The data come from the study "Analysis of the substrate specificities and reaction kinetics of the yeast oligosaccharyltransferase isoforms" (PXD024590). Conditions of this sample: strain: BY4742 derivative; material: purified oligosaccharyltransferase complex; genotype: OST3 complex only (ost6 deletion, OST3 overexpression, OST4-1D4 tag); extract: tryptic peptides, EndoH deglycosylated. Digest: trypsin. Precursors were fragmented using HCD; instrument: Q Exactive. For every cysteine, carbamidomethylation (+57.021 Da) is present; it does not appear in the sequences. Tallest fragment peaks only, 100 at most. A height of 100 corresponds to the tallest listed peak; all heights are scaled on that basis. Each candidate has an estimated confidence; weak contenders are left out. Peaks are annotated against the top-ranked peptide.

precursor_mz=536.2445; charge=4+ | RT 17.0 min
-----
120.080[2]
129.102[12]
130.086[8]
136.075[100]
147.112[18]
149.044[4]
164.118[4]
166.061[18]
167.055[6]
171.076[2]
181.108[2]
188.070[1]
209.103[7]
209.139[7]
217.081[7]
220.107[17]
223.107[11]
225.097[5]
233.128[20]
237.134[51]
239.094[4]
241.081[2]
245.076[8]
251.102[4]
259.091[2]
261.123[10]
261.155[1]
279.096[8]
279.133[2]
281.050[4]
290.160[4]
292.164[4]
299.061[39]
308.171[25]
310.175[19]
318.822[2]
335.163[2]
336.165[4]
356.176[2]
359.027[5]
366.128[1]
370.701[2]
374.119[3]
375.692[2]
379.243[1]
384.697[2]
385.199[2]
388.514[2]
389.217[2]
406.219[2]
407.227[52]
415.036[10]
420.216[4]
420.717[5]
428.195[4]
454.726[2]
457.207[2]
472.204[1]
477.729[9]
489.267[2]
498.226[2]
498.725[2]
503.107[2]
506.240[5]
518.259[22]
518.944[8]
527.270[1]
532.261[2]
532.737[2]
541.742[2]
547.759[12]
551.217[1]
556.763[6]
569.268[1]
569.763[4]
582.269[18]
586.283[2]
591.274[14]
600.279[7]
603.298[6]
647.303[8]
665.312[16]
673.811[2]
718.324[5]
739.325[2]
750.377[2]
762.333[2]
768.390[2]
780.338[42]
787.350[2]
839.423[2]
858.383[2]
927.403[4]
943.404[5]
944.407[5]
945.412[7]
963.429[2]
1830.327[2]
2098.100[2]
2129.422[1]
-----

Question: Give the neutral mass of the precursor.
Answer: 2140.949 Da, from (m/z − 1.00728) × 4.

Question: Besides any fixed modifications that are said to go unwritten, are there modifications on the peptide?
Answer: No.

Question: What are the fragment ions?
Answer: {"y1-H2O": 129.102, "y1-NH3": 130.086, "Y immonium": 136.075, "y1": 147.112, "int(HA-CO)": 181.108, "int(HA)": 209.103, "a2": 209.139, "int(DE-CO)": 217.081, "int(SY-CO)": 223.107, "int(HS)": 225.097, "int(PY-CO)": 233.128, "b2": 237.134, "int(EE-H2O)": 241.081, "int(DE)": 245.076, "int(SY)": 251.102, "int(EE)": 259.091, "int(PY)": 261.123, "int(YD)": 279.096, "b3-H2O": 290.160, "y2-H2O": 292.164, "b3": 308.171, "y2": 310.175, "b9+++": 318.822, "int(SYD)": 366.128, "int(DEE)": 374.119, "b7-H2O++": 375.692, "b7++": 384.697, "y3-H2O": 389.217, "y3": 407.227, "b8++": 420.216, "y7++": 472.204, "b9++": 477.729, "b10++": 506.240, "y4-H2O": 518.259, "b11-H2O++": 547.759, "b11++": 556.763, "b12-H2O++": 591.274, "b12++": 600.279, "y5-H2O": 647.303, "y5": 665.312, "b14++": 739.325, "b7-H2O": 750.377, "y6-H2O": 762.333, "b7": 768.390, "y6": 780.338, "b8": 839.423, "y7": 943.404, "y17-H2O++": 944.407}

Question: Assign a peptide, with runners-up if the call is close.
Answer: VHAVHSHADGTSYDEEPYK - very high

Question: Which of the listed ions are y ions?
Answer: y1, y2, y3, y5, y6 and y7.

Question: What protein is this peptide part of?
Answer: Dolichyl-diphosphooligosaccharide--protein glycosyltransferase subunit WBP1 (WBP1, P33767), residues 267 to 285.

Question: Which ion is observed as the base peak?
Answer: That peak, m/z 136.075, is Y immonium: the immonium ion of tyrosine.